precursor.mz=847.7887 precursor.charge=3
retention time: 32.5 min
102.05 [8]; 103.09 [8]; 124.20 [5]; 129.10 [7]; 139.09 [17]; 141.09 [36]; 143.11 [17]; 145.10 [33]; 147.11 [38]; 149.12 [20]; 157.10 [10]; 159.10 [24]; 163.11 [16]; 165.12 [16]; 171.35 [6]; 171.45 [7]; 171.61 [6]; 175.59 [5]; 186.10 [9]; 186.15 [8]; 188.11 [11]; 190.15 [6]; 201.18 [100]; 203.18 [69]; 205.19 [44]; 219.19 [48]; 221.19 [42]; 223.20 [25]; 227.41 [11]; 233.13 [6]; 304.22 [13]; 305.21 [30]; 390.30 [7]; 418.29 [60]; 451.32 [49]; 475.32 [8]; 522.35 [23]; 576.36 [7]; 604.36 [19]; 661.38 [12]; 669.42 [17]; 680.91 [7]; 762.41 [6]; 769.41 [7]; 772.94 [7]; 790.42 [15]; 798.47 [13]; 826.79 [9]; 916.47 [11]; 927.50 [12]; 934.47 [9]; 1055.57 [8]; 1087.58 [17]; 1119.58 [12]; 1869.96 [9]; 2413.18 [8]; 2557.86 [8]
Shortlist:
1. [iTRAQ8plex]-LGEGEGSM[Oxidation]TK[iTRAQ8plex]EEFAK[iTRAQ8plex] (0.99)
PTMs: an iTRAQ 8-plex tag on the N-terminus, oxidation on M8, an iTRAQ 8-plex tag on K10 and an iTRAQ 8-plex tag on K15
Elemental formula: C89[13C]21H181N26[15N]3O36S
Calculated mass: 2540.3560 Da
Precursor mass error: -4.6 ppm
Bond coverage: 11 of 14
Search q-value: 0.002
Fragment annotation: 102.05 imm(E), 390.30 a1, 418.29 b1, 451.32 y1, 475.32 b2, 522.35 y2, 576.36 a3, 604.36 b3, 661.38 b4, 669.42 y3, 790.42 b5, 798.47 y4, 916.47 b7-H2O, 927.50 y5, 934.47 b7

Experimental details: The origin of the sample is Capra hircus. Experimental condition: strain: Anhui white goat; material: ovary; itraq mix: prepubertal and pubertal ovaries. Protease for the digest: trypsin. Recorded on Q Exactive HF.